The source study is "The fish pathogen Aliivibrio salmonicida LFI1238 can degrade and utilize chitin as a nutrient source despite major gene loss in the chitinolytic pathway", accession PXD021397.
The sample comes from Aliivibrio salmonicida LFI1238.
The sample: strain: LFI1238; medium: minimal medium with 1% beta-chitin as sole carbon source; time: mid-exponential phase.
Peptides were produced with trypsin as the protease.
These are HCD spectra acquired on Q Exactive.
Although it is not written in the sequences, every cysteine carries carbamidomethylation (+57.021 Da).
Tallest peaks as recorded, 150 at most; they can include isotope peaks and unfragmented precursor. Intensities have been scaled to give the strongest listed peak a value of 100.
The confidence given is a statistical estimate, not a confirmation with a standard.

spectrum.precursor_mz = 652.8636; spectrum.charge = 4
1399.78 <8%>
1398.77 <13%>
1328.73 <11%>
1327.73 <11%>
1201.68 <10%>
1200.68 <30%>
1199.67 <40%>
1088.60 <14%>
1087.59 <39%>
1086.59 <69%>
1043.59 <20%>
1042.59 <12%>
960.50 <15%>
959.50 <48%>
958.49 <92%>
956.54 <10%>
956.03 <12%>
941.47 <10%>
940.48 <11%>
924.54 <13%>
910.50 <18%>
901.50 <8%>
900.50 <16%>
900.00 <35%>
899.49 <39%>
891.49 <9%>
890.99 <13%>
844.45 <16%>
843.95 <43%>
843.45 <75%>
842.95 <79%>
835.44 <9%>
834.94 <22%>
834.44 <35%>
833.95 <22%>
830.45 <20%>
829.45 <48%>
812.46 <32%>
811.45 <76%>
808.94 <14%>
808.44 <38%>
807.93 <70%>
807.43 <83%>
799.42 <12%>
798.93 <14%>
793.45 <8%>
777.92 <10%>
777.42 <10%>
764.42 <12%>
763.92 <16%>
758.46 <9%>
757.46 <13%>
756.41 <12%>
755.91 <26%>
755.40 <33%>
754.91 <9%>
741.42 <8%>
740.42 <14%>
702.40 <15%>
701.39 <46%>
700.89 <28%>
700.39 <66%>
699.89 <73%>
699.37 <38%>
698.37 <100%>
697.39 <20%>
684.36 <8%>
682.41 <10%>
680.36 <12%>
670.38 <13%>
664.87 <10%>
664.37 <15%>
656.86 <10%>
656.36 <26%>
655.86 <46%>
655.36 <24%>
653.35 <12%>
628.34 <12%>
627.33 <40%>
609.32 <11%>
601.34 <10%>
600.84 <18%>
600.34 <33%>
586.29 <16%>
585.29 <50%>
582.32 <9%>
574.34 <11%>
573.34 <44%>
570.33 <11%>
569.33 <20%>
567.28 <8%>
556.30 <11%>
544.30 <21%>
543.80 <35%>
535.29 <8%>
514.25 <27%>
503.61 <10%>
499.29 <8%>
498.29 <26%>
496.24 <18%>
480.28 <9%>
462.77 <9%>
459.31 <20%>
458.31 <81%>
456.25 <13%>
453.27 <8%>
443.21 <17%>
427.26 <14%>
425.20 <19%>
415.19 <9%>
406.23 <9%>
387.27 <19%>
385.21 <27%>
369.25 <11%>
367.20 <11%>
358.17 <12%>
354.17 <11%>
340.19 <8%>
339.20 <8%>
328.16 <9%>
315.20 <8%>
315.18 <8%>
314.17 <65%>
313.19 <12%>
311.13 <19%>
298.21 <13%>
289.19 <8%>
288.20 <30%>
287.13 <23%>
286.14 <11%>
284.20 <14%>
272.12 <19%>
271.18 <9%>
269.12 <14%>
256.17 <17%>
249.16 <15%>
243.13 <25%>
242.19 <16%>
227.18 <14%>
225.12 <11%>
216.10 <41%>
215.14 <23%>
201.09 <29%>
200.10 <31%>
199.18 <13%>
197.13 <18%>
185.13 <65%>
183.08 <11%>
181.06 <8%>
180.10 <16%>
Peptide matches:
- IAELEAALLASQAQLKEQQDAVLR | 99%
Monoisotopic mass: 2607.4232 Da
Matched intensity: 83%
Bond coverage: 20 of 23
Measured neutral mass: 2607.425 Da
Order taken from the database: I1-A2, L23-R24
Peak assignments:
183.08	int AE-H2O
185.13	b(2)+
199.18	int LL-CO
200.10	int QA
201.09	int AE
215.14	int EL-CO
216.10	int SQ
225.12	int EL-H2O
227.18	int LL
242.19	int LK
243.13	int EL
256.17	int AAL
269.12	int ASQ-H2O
271.18	y(2)-NH3+
272.12	int EAA
284.20	int AVL
286.14	int DAV
287.13	int ASQ
288.20	y(2)+
298.21	int ALL
313.19	int AQL
314.17	b(3)+
315.18	b(3)+ isotope
328.16	int QAQ
358.17	int ASQA
369.25	int AALL
385.21	int LEAA
387.27	y(3)+
415.19	int SQAQ
427.26	b(4)+
443.21	int AELE
458.31	y(4)+
459.31	y(4)+ isotope
535.29	y(9)-NH3++
543.80	y(9)++
544.30	y(9)++ isotope
556.30	b(5)+
573.34	y(5)+
574.34	y(5)+ isotope
600.34	y(10)++
600.84	y(10)++ isotope
601.34	y(10)++ 2nd isotope
609.32	b(6)-H2O+
627.33	b(6)+
628.34	b(6)+ isotope
655.36	y(11)-H2O++
655.86	y(11)-NH3++
656.36	y(11)-NH3++ isotope
656.86	y(11)-NH3++ 2nd isotope
664.37	y(11)++
664.87	y(11)++ isotope
670.38	a(7)+
680.36	b(7)-H2O+
684.36	y(6)-NH3+
698.37	b(7)+
699.37	b(7)+ isotope
699.89	y(12)++
700.39	y(12)++ isotope
700.89	y(12)++ 2nd isotope
701.39	y(12)++ 3rd isotope
754.91	y(13)-H2O++
755.40	y(13)-NH3++
755.91	y(13)-NH3++ isotope
756.41	y(13)-NH3++ 2nd isotope
763.92	y(13)++
764.42	y(13)++ isotope
793.45	b(8)-H2O+
798.93	y(14)-NH3++
799.42	y(14)-NH3++ isotope
807.43	y(14)++
807.93	y(14)++ isotope
808.44	y(14)++ 2nd isotope
808.94	y(14)++ 3rd isotope
811.45	b(8)+
812.46	b(8)+ isotope
829.45	y(7)+
830.45	y(7)+ isotope
833.95	y(15)-H2O++
834.44	y(15)-NH3++
834.94	y(15)-NH3++ isotope
835.44	y(15)-NH3++ 2nd isotope
842.95	y(15)++
843.45	y(15)++ isotope
843.95	y(15)++ 2nd isotope
844.45	y(15)++ 3rd isotope
890.99	y(16)-NH3++
891.49	y(16)-NH3++ isotope
899.49	y(16)++
900.00	y(16)++ isotope
900.50	y(16)++ 2nd isotope
924.54	b(9)+
940.48	y(8)-H2O+
956.03	y(17)++
956.54	y(17)++ isotope
958.49	y(8)+
959.50	y(8)+ isotope
960.50	y(8)+ 2nd isotope
1086.59	y(9)+
1087.59	y(9)+ isotope
1088.60	y(9)+ 2nd isotope
1199.67	y(10)+
1200.68	y(10)+ isotope
1201.68	y(10)+ 2nd isotope
1327.73	y(11)+
1328.73	y(11)+ isotope
1398.77	y(12)+
1399.78	y(12)+ isotope